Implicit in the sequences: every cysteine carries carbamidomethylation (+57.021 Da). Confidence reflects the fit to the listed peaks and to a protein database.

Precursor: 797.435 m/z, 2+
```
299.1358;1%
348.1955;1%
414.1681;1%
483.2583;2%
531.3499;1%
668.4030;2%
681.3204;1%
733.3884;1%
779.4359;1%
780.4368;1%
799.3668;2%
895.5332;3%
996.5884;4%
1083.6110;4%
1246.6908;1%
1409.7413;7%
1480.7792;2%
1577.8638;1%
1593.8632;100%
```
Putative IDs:
* LAYYSTVQHK(hib)VAK, 85%
Modifications: hydroxyisobutyrylation on K10 | Calculated mass: 1592.8562 Da | Explained intensity: 93% | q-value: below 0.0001 | Species: Mus musculus | Measured neutral mass: 1592.855 Da
Interpreted peaks:
1593.8632	precursor
1409.7413	y11
1083.6110	y9
996.5884	y8
895.5332	y7
668.4030	y5
1480.7792	y12
681.3204	b6-H2O
348.1955	b3
1246.6908	y10
779.4359	y6-NH3
531.3499	y4

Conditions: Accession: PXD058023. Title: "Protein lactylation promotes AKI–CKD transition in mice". The sample originates from Mus musculus. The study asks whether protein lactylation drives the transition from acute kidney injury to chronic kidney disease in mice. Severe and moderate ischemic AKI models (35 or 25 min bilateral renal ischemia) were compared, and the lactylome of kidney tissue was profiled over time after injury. Recorded for this sample: material: kidney. Protein digestion was performed with trypsin. The data come from timsTOF Pro. Peaks come from MaxQuant's processed lists, in which most multiply charged fragments are given as 1+.